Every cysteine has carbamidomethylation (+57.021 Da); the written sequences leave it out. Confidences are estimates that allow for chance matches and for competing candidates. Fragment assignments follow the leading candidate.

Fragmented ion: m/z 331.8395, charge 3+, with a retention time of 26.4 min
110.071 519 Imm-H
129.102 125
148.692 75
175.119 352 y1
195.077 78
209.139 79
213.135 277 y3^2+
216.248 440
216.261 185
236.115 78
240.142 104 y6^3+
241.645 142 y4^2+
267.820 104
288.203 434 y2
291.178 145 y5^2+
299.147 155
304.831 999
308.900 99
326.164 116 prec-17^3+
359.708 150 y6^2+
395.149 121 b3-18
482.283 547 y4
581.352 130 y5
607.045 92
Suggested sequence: QM[Oxidation]HVGHLR (prob. 99%)
PTMs: oxidation on M2
Molecular formula: C41H68N16O11S
Calculated mass: 992.4974 Da
Matched intensity: 55%
Bond coverage: 6 of 7
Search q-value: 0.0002
Observed mass: 992.497 Da

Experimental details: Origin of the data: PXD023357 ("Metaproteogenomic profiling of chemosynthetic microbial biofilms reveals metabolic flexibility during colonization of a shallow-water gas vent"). Recorded for this sample: organism: microbial mat metagenome (Epsilon- and Gammaproteobacteria); material: filamentous microbial biofilm; setting: shallow-water marine gas vent, about 3 m depth; extract: total protein, Laemmli buffer and urea, in-gel trypsin digest; method: label-free nanoLC-MS/MS, C18, Q Exactive HF, data-dependent acquisition. Digestion of the proteins employed trypsin.